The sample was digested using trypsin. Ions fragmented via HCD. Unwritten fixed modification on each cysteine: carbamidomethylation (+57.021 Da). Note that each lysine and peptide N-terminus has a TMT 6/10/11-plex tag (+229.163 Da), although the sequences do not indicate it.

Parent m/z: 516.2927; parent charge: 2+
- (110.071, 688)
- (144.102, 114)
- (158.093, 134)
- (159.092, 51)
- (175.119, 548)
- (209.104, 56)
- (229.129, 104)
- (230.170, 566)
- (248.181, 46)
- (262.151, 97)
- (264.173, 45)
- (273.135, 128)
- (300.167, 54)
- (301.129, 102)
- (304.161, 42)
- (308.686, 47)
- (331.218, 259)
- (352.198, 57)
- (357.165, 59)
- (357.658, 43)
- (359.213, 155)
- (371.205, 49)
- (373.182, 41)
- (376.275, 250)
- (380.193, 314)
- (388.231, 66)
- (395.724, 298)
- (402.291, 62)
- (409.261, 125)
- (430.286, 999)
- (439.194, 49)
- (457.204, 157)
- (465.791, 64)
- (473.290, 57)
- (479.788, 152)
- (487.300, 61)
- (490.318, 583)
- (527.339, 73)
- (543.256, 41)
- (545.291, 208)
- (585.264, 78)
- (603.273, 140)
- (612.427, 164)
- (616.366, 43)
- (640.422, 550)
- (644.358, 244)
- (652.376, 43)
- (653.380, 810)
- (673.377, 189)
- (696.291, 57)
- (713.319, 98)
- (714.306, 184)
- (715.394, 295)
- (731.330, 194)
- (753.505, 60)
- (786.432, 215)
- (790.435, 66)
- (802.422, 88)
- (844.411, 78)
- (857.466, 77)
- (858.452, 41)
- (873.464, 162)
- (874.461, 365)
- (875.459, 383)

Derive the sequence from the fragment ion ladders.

Charge 2+ and m/z 516.2927 put the neutral mass of the precursor at 1030.571 Da.

y-ion series, C-terminus onward, starting at 19.018 (water plus a proton):
y1 175.119: +156.101 = R
y? 388.231: +213.112 = a gap that fits G + R, or N + V (order open)
y? 487.300: +99.069 = V
y? 673.377: +186.077 = W
MH+ exceeds the last y ion by 358.20, corresponding to E with the terminal +229.16

Stepping through the b ions from the N-terminus, beginning from a proton (1.007):
b1 359.213: +358.206 = E with the terminal +229.16
b2 545.291: +186.078 = W
b3 644.358: +99.067 = V
b4 715.394: +71.036 = A
b5 786.432: +71.038 = A
b6 857.466: +71.034 = A
Going from the last b ion to the whole peptide (MH+ minus water): 156.10 = R

Calculated mass 1030.576 Da; matched peptide EWVAAAR.

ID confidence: 99%
Explained peaks:
* 158.093 = y1-NH3
* 159.092 = imm. W
* 175.119 = y1
* 229.129 = y2-NH3
* 230.170 = intact tag
* 300.167 = y3-NH3
* 331.218 = a1
* 359.213 = b1
* 371.205 = y4-NH3
* 388.231 = y4
* 487.300 = y5
* 545.291 = b2
* 616.366 = a3
* 644.358 = b3
* 673.377 = y6
* 715.394 = b4
* 786.432 = b5
* 857.466 = b6